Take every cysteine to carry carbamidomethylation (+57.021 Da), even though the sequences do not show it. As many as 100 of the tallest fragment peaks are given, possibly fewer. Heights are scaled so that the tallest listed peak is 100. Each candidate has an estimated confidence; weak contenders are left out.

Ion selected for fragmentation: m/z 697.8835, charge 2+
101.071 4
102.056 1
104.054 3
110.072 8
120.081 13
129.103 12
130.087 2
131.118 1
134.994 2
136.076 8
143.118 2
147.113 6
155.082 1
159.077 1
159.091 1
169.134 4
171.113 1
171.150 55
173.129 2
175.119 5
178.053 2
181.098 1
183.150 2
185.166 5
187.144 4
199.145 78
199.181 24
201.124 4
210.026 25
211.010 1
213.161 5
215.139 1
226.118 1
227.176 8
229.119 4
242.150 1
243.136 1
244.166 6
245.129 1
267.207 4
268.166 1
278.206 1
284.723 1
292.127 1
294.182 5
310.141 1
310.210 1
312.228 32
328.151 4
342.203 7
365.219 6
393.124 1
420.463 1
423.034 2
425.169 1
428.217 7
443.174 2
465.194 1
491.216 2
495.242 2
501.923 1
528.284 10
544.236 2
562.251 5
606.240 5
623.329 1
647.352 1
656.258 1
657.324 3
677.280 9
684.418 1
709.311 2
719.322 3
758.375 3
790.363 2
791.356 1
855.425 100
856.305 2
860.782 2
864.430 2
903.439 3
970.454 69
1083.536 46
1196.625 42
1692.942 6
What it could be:
- VVLIDPTEYAFK - 0.99
Elemental formula: C67H103N13O19
Protein: Coatomer subunit alpha (ACA1_048490, L8GEB3)
Position in protein: 586-597
Neutral mass: 1393.752 Da
What each peak is: 102.056 imm. E | 120.081 imm. F | 129.103 y1-H2O+ | 130.087 y1-NH3+ | 136.076 imm. Y | 147.113 y1+ | 171.150 a2+ | 185.166 internal VL-CO | 199.145 b2+ | 199.181 internal LI-CO | 201.124 internal ID-CO | 213.161 internal VL | 227.176 internal LI | 229.119 internal ID | 294.182 y2+ | 310.141 internal PTE-H2O | 312.228 b3+ | 328.151 internal PTE | 342.203 internal LID | 365.219 y3+ | 428.217 y7++ | 491.216 internal PTEY | 528.284 y4+ | 562.251 internal PTEYA | 657.324 y5+ | 758.375 y6+ | 855.425 y7+ | 970.454 y8+ | 1083.536 y9+ | 1196.625 y10+

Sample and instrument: Sample source (organism): Acanthamoeba castellanii str. Neff. The sample: strain: Neff; material: purified mature cyst walls. Proteolysis was carried out with trypsin.